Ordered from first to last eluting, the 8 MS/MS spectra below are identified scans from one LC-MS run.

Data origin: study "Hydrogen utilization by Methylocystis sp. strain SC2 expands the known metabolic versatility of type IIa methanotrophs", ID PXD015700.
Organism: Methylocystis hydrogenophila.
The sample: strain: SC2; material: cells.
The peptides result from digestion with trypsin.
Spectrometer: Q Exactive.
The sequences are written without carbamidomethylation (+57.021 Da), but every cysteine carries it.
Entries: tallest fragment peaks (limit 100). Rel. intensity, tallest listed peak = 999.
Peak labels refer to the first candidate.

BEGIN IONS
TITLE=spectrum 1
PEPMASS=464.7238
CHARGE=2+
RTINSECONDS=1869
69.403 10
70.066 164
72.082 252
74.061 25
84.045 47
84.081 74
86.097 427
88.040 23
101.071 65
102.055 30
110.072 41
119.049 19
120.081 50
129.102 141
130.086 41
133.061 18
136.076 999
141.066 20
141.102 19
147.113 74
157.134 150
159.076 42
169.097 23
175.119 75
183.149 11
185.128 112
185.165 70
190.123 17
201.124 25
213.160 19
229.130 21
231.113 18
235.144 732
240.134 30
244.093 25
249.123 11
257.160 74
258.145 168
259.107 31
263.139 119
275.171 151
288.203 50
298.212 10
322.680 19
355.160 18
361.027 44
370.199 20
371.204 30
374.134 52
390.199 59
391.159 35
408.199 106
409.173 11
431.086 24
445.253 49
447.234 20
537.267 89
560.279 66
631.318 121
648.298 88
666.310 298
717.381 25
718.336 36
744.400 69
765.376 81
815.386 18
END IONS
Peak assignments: 72.082 -> Imm-V, 84.045 -> Imm-E-18, 84.081 -> Imm-K-17, 88.040 -> Imm-D, 101.071 -> Imm-Q, 102.055 -> Imm-E, 120.081 -> Imm-F, 129.102 -> y1-18, 130.086 -> y1-17, 136.076 -> Imm-Y, 147.113 -> y1, 235.144 -> a2, 244.093 -> int. DQ, 257.160 -> y2-18, 258.145 -> y2-17, 263.139 -> b2, 275.171 -> y2, 390.199 -> y3, 391.159 -> int. FDQ, 537.267 -> y4, 648.298 -> y5-18, 666.310 -> y5, 765.376 -> y6
Sequences that fit:
- YVEFDQK | high
Modified residues: none
Molecular formula: C43H61N9O14
Observed mass: 927.433 Da

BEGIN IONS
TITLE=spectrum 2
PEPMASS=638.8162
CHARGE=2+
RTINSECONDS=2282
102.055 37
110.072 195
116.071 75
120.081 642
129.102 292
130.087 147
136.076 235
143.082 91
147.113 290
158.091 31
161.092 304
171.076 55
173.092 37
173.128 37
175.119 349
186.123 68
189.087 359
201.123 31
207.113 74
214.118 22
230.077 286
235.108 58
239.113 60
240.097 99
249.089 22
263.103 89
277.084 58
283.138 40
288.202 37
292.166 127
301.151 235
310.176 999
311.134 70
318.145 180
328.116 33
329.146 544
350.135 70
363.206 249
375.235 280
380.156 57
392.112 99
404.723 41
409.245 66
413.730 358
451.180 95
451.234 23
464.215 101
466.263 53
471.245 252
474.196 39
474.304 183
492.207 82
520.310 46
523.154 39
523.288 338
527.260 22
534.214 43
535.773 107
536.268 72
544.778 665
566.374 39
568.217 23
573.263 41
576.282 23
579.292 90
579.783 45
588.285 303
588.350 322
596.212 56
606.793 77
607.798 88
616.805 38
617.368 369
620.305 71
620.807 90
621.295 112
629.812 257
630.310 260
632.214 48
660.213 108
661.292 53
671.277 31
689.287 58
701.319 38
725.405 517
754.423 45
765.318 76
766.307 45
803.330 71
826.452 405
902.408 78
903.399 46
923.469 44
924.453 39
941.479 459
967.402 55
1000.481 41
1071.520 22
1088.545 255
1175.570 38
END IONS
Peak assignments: 110.072 -> Imm-H, 120.081 -> Imm-F, 158.091 -> y1-17, 161.092 -> a2, 171.076 -> b2-18, 173.128 -> int. SI-28, 175.119 -> y1, 186.123 -> int. NV-28, 189.087 -> b2, 201.123 -> int. SI, 207.113 -> int. SF-28, 214.118 -> int. NV, 235.108 -> int. SF, 239.113 -> int. TH, 263.103 -> int. FD, 283.138 -> int. NVS-18, 288.202 -> y2, 301.151 -> int. NVS, 318.145 -> b3-18, 350.135 -> int. SFD, 363.206 -> y6^2, 375.235 -> y3, 404.723 -> y7-18^2, 413.730 -> y7^2, 451.180 -> b4, 471.245 -> y8^2, 474.304 -> y4, 534.214 -> b5-18, 535.773 -> y9-18^2, 536.268 -> y9-17^2, 544.778 -> y9^2, 579.292 -> y10-18^2, 579.783 -> y10-17^2, 588.350 -> y5, 629.812 -> p-18^2, 630.310 -> p-17^2, 661.292 -> a6, 671.277 -> b6-18, 689.287 -> b6, 725.405 -> y6, 803.330 -> b7, 826.452 -> y7, 902.408 -> b8, 923.469 -> y8-18, 924.453 -> y8-17, 941.479 -> y8, 1071.520 -> y9-17, 1088.545 -> y9, 1175.570 -> y10
Sequences that fit:
- TSFDTHNVSIR | high
Modified residues: none
Molecular formula: C54H85N17O19
Protein: Acetyl-coenzyme A synthetase (acs, A0ABX6EJQ9)
Observed mass: 1275.618 Da
Likely also present: M(ox)EDMHPPLYK/2 at m/z 638.79, with 147.113 -> y1, 277.084 -> b2, 310.176 -> y2, 392.112 -> b3, 520.310 -> y4, 523.154 -> b4, 617.368 -> y5, 660.213 -> b5, 754.423 -> y6, 967.402 -> b8

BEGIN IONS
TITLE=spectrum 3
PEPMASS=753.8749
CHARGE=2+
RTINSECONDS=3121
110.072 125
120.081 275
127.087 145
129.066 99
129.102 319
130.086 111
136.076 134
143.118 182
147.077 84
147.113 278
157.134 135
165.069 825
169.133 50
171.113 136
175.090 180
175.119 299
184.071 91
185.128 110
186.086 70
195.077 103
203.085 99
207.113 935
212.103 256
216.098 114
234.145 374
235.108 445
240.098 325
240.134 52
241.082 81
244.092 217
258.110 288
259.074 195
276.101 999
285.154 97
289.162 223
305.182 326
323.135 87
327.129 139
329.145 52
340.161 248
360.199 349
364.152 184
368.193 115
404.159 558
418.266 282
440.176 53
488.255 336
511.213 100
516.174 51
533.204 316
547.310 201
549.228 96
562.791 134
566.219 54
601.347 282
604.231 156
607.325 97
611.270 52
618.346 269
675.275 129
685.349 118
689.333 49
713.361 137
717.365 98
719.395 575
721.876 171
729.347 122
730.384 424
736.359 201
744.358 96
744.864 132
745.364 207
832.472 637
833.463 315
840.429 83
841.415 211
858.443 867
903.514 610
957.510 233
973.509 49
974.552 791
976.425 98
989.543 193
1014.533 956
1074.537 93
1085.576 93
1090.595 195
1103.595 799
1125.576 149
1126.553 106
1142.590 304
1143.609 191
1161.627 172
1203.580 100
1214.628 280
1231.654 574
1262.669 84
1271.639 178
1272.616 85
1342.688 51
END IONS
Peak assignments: 129.102 -> y1-18, 130.086 -> y1-17, 147.113 -> y1, 157.134 -> int. AL-28, 185.128 -> int. AL, 212.103 -> b2-64, 234.145 -> y2, 240.098 -> int. QE-18, 258.110 -> int. QE, 259.074 -> b2-17, 276.101 -> b2, 305.182 -> y3, 329.145 -> int. QEA, 340.161 -> b3-64, 360.199 -> y7^2, 404.159 -> b3, 418.266 -> y4, 516.174 -> b4-17, 533.204 -> b4, 547.310 -> y5, 607.325 -> y12-18^2, 618.346 -> y6, 675.275 -> b6, 719.395 -> y7, 721.876 -> p-64^2, 745.364 -> p-17^2, 832.472 -> y8, 903.514 -> y9, 974.552 -> y10, 1085.576 -> y11-18, 1103.595 -> y11, 1214.628 -> y12-17, 1231.654 -> y12, 1342.688 -> y13-17
Sequences that fit:
- M(ox)QQEAALTAELASK | high
Modified residues: oxidation on M1
Molecular formula: C62H107N17O24S
Observed mass: 1505.735 Da

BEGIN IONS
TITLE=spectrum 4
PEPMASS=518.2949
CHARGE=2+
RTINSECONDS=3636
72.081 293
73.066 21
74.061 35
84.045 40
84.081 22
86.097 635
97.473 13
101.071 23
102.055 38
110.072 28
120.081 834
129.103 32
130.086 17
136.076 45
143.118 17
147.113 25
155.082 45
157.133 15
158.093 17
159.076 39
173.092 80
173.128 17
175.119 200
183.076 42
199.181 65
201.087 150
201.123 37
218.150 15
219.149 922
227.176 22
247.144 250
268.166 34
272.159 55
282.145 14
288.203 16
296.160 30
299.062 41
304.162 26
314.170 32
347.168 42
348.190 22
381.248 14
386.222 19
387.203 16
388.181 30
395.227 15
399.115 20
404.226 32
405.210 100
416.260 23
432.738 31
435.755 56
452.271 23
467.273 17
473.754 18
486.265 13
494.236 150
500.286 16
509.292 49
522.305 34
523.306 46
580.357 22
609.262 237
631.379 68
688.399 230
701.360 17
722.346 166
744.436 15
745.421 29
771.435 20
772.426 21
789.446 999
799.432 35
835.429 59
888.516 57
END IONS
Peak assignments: 72.081 -> Imm-V, 74.061 -> Imm-T, 84.045 -> Imm-E-18, 86.097 -> Imm-L/I, 102.055 -> Imm-E, 120.081 -> Imm-F, 158.093 -> y1-17, 159.076 -> int. TG, 173.128 -> int. VT-28, 175.119 -> y1, 199.181 -> int. LI-28, 201.123 -> int. VT, 219.149 -> a2, 227.176 -> int. LI, 247.144 -> b2, 272.159 -> int. TGL, 304.162 -> y2, 348.190 -> b3, 386.222 -> y7-18^2, 387.203 -> b4-18, 388.181 -> y3-17, 395.227 -> y7^2, 405.210 -> b4, 435.755 -> y8-18^2, 500.286 -> b5-18, 509.292 -> p-18^2, 631.379 -> b6, 688.399 -> y6, 771.435 -> y7-18, 772.426 -> y7-17, 789.446 -> y7, 888.516 -> y8
Sequences that fit:
- FVTGLITER | high
Modified residues: none
Molecular formula: C47H78N12O14
Protein: Methylthioribose-1-phosphate isomerase (mtnA, A0A3G8M3E7)
Observed mass: 1034.575 Da

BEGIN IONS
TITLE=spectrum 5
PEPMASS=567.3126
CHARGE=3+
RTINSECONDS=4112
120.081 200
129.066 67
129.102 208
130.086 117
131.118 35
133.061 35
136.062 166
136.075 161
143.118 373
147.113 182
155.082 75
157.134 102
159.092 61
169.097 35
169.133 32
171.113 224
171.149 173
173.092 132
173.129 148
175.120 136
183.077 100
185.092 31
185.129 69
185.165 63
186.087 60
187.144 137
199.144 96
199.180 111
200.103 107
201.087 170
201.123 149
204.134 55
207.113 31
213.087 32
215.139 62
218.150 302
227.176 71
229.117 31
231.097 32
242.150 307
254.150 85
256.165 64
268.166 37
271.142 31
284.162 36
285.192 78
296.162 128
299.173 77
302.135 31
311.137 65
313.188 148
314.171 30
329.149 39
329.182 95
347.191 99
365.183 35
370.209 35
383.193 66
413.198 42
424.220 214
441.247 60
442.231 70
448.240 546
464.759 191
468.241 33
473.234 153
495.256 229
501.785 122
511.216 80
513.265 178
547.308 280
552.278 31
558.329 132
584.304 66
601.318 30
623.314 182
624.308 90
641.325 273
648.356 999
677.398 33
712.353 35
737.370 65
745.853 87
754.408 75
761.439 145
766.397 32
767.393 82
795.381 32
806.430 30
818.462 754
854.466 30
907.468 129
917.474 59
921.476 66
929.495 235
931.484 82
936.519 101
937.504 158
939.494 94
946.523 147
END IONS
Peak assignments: 129.066 -> int. AG, 129.102 -> y1-18, 130.086 -> y1-17, 143.118 -> int. GL-28, 147.113 -> y1, 157.134 -> int. AL-28, 171.113 -> int. GL, 173.092 -> a2, 183.077 -> b2-18, 185.129 -> int. AL, 186.087 -> int. QG, 187.144 -> int. IT-28, 200.103 -> int. QA, 201.087 -> b2, 201.123 -> y2-17, 213.087 -> int. TE-18, 215.139 -> int. IT, 218.150 -> y2, 231.097 -> int. TE, 242.150 -> int. LQ, 271.142 -> int. QAA, 296.162 -> b3-18, 299.173 -> int. GLQ, 302.135 -> int. TEA, 313.188 -> int. ALQ, 314.171 -> b3, 329.182 -> y3-18, 347.191 -> y3, 370.209 -> int. AGLQ, 424.220 -> b4-18, 442.231 -> b4, 448.240 -> y4, 464.759 -> y9-18^2, 495.256 -> b5-18, 513.265 -> b5, 547.308 -> y5, 584.304 -> b6, 623.314 -> b7-18, 641.325 -> b7, 648.356 -> y6, 754.408 -> b8, 761.439 -> y7, 818.462 -> y8, 921.476 -> b10-18, 929.495 -> y9-17, 939.494 -> b10, 946.523 -> y9
Sequences that fit:
- EALQAAGLQGITVTEAK | high
Modified residues: none
Molecular formula: C73H126N20O26
Observed mass: 1698.916 Da

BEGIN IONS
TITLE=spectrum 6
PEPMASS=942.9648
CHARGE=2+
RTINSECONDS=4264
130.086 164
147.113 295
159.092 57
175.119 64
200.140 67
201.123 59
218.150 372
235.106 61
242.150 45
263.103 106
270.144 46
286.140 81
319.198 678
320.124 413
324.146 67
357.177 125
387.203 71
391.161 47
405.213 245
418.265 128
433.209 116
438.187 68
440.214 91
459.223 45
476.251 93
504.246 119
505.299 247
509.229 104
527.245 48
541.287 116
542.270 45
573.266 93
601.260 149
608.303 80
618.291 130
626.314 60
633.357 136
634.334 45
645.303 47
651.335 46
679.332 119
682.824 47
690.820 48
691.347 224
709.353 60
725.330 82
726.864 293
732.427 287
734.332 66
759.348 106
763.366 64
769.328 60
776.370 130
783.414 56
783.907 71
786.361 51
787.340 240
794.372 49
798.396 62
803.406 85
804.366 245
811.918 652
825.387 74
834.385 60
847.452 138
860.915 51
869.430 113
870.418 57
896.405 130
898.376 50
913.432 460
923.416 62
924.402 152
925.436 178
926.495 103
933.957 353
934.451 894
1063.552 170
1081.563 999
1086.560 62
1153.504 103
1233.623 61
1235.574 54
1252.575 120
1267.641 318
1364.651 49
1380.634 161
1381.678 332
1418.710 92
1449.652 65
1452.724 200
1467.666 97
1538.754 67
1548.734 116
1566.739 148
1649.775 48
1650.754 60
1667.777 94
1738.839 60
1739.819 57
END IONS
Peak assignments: 130.086 -> y1-17, 147.113 -> y1, 159.092 -> Imm-W, 200.140 -> y2-18, 201.123 -> y2-17, 218.150 -> y2, 235.106 -> a2, 242.150 -> int. GLA, 263.103 -> b2, 286.140 -> int. DGL, 319.198 -> y3, 320.124 -> b3, 324.146 -> int. WH, 357.177 -> int. DGLA, 405.213 -> a4, 418.265 -> y4, 433.209 -> b4, 438.187 -> int. NWH, 440.214 -> int. PDVQ, 476.251 -> a5, 504.246 -> b5, 505.299 -> y5, 509.229 -> int. ANWH, 527.245 -> int. PDVQS, 541.287 -> y10^2, 601.260 -> b6-17, 618.291 -> b6, 626.314 -> int. PDVQSV, 633.357 -> y6, 690.820 -> b12^2, 691.347 -> y12^2, 725.330 -> b13-18^2, 726.864 -> y13^2, 732.427 -> y7, 734.332 -> b13^2, 776.370 -> a7, 783.414 -> y14^2, 786.361 -> b7-18, 787.340 -> b7-17, 803.406 -> y15-17^2, 804.366 -> b7, 811.918 -> y15^2, 825.387 -> b15-18^2, 847.452 -> y8, 860.915 -> b16-18^2, 869.430 -> y16^2, 923.416 -> b8-18, 924.402 -> b8-17, 926.495 -> y9-18, 933.957 -> p-18^2, 934.451 -> p-17^2, 1063.552 -> y10-18, 1081.563 -> y10, 1153.504 -> b10, 1252.575 -> b11, 1267.641 -> y11, 1364.651 -> y12-17, 1380.634 -> b12, 1381.678 -> y12, 1449.652 -> b13-18, 1452.724 -> y13, 1467.666 -> b13, 1548.734 -> b14-18, 1566.739 -> b14, 1649.775 -> b15-18, 1650.754 -> b15-17, 1667.777 -> b15
Sequences that fit:
- FDGLANWHPDVQSVTAK | high
Modified residues: none
Molecular formula: C85H125N23O26
Protein: SRPBCC family protein (F7D13_08065, A0ABX6EGT5)
Observed mass: 1883.915 Da

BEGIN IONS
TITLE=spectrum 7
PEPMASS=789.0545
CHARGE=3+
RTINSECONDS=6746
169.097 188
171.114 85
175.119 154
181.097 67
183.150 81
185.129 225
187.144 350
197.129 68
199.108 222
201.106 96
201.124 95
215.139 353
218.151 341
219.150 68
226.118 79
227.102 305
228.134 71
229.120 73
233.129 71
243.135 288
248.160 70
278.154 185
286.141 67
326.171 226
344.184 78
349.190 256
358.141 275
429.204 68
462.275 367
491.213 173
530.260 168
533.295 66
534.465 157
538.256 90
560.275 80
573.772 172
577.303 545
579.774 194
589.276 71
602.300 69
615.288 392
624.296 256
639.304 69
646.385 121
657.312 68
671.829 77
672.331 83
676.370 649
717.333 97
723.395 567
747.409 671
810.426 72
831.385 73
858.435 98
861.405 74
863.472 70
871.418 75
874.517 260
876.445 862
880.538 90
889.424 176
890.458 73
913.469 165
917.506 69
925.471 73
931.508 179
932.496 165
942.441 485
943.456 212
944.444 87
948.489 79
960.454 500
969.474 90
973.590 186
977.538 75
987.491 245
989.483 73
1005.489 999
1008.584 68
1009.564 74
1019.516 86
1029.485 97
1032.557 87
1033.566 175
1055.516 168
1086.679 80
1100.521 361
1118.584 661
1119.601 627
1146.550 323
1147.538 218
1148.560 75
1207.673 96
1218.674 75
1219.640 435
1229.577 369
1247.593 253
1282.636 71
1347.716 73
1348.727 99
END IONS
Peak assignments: 169.097 -> b2, 171.114 -> int. AV, 187.144 -> int. TL-28, 197.129 -> int. TL-18, 201.124 -> y2-17, 215.139 -> int. TL, 218.151 -> y2, 229.120 -> int. DL, 243.135 -> int. LE, 286.141 -> int. AVD, 326.171 -> int. TLE-18, 344.184 -> int. TLE, 349.190 -> y3, 462.275 -> y4, 530.260 -> int. WTLE, 560.275 -> y5-17, 573.772 -> b10^2, 577.303 -> y5, 615.288 -> b11-18^2, 624.296 -> b11^2, 671.829 -> b12-18^2, 672.331 -> b12-18^2 iso1, 676.370 -> y6, 717.333 -> b6, 747.409 -> y7, 858.435 -> y8-18, 861.405 -> b8, 876.445 -> y8, 942.441 -> b9-18, 943.456 -> b17-18^2, 960.454 -> b9, 987.491 -> y9-18, 1005.489 -> y9, 1118.584 -> y10, 1146.550 -> b10, 1219.640 -> y11, 1229.577 -> b11-18, 1247.593 -> b11
Sequences that fit:
- APYFHTGSVWTLEEAVDLMAK | high
Modified residues: none
Molecular formula: C109H161N25O32S
Observed mass: 2364.142 Da

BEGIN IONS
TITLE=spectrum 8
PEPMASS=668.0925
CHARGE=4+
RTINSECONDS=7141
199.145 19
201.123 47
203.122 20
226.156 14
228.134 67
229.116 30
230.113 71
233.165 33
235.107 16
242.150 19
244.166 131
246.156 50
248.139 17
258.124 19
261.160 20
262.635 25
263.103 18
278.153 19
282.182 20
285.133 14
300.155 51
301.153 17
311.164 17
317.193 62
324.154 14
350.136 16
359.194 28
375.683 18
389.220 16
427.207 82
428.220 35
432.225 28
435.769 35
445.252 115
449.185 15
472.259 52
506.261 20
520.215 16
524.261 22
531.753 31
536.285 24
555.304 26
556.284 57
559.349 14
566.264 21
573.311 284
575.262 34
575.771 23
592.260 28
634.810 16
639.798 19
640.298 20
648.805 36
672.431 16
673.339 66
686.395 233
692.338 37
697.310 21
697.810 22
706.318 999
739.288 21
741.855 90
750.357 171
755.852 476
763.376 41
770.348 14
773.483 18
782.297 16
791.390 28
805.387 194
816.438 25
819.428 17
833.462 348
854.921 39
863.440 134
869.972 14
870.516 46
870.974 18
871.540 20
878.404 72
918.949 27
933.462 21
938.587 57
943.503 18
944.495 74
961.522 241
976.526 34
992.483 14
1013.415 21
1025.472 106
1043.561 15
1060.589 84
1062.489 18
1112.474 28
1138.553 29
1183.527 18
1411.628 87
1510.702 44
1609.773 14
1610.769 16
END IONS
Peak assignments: 199.145 -> int. VV, 201.123 -> a2, 228.134 -> int. VQ, 229.116 -> b2, 233.165 -> int. FL-28, 235.107 -> int. SF, 242.150 -> int. LQ, 246.156 -> y2, 261.160 -> int. FL, 263.103 -> int. FD, 300.155 -> b3, 317.193 -> y3, 350.136 -> int. SFD, 389.220 -> int. QFL, 445.252 -> y4, 531.753 -> b9^2, 536.285 -> b5, 556.284 -> y5-17, 566.264 -> b10-18^2, 573.311 -> y5, 639.798 -> b11-18^2, 640.298 -> b11-18^2 iso1, 648.805 -> b11^2, 673.339 -> b6, 686.395 -> y6, 697.310 -> b12-18^2, 697.810 -> b12-18^2 iso1, 706.318 -> b12^2, 755.852 -> b13^2, 805.387 -> b14^2, 816.438 -> y7-17, 833.462 -> y7, 854.921 -> b15^2, 918.949 -> b16^2, 933.462 -> b8, 944.495 -> y8-17, 961.522 -> y8, 992.483 -> b17^2, 1043.561 -> y9-17, 1060.589 -> y9, 1411.628 -> b12, 1510.702 -> b13, 1609.773 -> b14, 1610.769 -> b14 iso1
Sequences that fit:
- DLAVHHPYESFDVVVQFLQQAAR | high
Modified residues: none
Molecular formula: C122H181N33O35
Observed mass: 2668.341 Da